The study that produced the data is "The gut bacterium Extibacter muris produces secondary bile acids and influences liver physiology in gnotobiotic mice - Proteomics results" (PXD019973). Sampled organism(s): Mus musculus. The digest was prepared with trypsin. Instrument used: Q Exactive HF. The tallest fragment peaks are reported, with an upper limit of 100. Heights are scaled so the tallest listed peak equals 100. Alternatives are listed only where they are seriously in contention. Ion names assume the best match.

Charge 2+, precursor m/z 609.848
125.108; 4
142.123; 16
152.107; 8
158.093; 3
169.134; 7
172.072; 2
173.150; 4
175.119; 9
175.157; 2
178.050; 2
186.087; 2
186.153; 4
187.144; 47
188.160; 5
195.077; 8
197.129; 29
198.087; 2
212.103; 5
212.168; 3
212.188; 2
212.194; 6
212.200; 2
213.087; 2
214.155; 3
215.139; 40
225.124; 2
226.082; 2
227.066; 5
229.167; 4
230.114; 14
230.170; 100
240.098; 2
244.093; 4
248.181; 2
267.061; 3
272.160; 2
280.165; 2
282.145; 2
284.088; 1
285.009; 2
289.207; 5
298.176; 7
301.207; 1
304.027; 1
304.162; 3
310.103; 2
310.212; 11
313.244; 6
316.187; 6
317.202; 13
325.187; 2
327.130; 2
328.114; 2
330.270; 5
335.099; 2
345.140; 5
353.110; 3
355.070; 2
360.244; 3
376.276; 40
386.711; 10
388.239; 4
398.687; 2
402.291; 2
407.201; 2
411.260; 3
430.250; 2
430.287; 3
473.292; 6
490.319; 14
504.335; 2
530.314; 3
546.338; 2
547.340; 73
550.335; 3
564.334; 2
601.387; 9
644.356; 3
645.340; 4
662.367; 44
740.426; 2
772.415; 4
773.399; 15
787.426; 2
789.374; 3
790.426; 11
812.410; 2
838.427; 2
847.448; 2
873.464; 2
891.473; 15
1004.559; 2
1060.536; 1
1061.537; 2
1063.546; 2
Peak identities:
- 172.07: internal GN
- 187.14: a2
- 197.13: b2-H2O
- 212.10: internal TQ-H2O
- 215.14: b2
- 230.11: internal TQ
- 230.17: intact tag
- 244.09: internal QD
- 298.18: internal TIT-H2O
- 310.21: b3-H2O
- 316.19: internal TIT
- 327.13: internal TQD-H2O
- 345.14: internal TQD
- 376.28: y1
- 386.71: y5-H2O++
- 411.26: b4-H2O
- 473.29: y2-NH3
- 490.32: y2
- 530.31: y3-NH3
- 547.34: y3
- 644.36: y4-H2O
- 645.34: y4-NH3
- 662.37: y4
- 772.42: y5-H2O
- 773.40: y5-NH3
- 790.43: y5
- 873.46: y6-H2O
- 891.47: y6
- 1004.56: y7
Proposed sequence: LTITQDGNK(+229.16)
Match confidence: 0.99
Mods: a TMT 6/10/11-plex tag on K9
Theoretical neutral mass: 1217.6819 Da
Matched intensity: 70%
Backbone bonds with an ion: 7 of 8
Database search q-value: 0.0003
Protein's organism: Mus musculus